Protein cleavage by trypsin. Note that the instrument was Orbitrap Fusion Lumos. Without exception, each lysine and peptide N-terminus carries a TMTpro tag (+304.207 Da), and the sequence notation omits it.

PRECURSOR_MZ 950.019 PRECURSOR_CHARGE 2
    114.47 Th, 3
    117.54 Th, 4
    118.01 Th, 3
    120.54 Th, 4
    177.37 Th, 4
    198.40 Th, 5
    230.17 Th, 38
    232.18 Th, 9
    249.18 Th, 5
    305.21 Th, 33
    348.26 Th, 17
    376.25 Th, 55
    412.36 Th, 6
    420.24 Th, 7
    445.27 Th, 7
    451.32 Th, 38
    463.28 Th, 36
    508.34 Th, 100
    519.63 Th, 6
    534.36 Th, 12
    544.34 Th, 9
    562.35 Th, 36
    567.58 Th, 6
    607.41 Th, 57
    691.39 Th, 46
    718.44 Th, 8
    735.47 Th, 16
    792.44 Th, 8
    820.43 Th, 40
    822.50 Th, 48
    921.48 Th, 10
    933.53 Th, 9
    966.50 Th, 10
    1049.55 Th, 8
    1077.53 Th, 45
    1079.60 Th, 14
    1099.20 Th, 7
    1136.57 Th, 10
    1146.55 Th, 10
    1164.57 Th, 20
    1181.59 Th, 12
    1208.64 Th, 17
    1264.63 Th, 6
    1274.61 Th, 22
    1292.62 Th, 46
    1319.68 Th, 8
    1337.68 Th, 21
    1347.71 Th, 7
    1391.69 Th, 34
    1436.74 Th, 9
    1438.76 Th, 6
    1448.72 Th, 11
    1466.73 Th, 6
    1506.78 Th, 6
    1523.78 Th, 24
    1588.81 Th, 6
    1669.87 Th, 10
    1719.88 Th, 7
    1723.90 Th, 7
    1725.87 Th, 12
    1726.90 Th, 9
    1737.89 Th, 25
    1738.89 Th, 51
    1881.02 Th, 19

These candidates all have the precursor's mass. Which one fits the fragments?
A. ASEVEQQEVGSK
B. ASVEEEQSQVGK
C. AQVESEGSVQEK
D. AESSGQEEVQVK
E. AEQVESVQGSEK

It's B: ASVEEEQSQVGK. Matches among the b and y ions: 10 for A, 20 for B, 5 for C, 4 for D and 5 for E.

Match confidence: 99%
Annotated peaks:
mz,ion
451.32,y1
508.34,y2
607.41,y3
735.47,y4
822.50,y5
1079.60,y7
1208.64,y8
1337.68,y9
1436.74,y10
1523.78,y11
376.25,b1
463.28,b2
562.35,b3
691.39,b4
820.43,b5
1077.53,b7
1164.57,b8
1292.62,b9
1391.69,b10
1448.72,b11
718.44,y4-NH3
933.53,y6-NH3
1319.68,y9-H2O
445.27,b2-H2O
544.34,b3-H2O
1146.55,b8-H2O
1274.61,b9-H2O
348.26,a1
534.36,a3
792.44,a5
1049.55,a7
1136.57,a8
1264.63,a9
305.21,intact tag